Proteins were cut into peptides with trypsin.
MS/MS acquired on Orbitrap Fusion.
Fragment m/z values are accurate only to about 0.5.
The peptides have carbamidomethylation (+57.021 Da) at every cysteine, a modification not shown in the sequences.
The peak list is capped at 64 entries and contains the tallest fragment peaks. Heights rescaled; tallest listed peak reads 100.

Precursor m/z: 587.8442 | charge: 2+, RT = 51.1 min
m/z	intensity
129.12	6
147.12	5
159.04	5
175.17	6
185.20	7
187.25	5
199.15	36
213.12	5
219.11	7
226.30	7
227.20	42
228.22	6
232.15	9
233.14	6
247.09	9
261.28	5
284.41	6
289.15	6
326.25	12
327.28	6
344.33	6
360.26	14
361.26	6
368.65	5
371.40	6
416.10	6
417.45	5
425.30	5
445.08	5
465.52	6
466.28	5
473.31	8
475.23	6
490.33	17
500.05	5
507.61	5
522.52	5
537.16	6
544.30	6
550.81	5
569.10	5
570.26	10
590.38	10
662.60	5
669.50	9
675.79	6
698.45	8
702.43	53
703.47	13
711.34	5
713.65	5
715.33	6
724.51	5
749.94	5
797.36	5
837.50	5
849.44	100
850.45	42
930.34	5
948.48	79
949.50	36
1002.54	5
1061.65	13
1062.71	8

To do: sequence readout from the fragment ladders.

For precursor m/z 587.8442 and charge 2+: neutral mass 1173.674 Da.

Series: y; read from: C-terminus; start: water plus a proton (19.018):
y1 175.17: +156.15 = R
y2 232.15: +56.98 = G
y4 490.33: +258.18 = a mass that would fit E + E
y6 702.43: +212.10 = perhaps D + P, or L/I + V (order unknown)
y7 849.44: +147.01 = F
y8 948.48: +99.04 = V
y9 1061.65: +113.17 = L/I
Gap from the last y ion to MH+: 113.03 = L/I

Beginning at a proton (1.007), read the b ions from the N-terminus:
b2 227.20: +226.19 = perhaps E + P, or L/I + L/I (order unknown)
b3 326.25: +99.05 = V
b4 473.31: +147.06 = F

Sequence with mass gaps: LLVF[212.10 Da][258.18 Da]GR. L is written for L/I.

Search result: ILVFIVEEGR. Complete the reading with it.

212.10 Da is IV, whose residues add up to 212.152.
258.18 Da is EE, whose residues add up to 258.085.
Its calculated mass is 1173.676 Da, and the precursor gives 1173.674.

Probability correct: 99%
What each peak is: 175.17 is y1; 232.15 is y2; 490.33 is y4; 702.43 is y6; 849.44 is y7; 425.30 is y7^2; 948.48 is y8; 1061.65 is y9; 227.20 is b2; 326.25 is b3; 473.31 is b4; 199.15 is a2; 703.47 is y6 isotope; 850.45 is y7 isotope; 949.50 is y8 isotope; 1062.71 is y9 isotope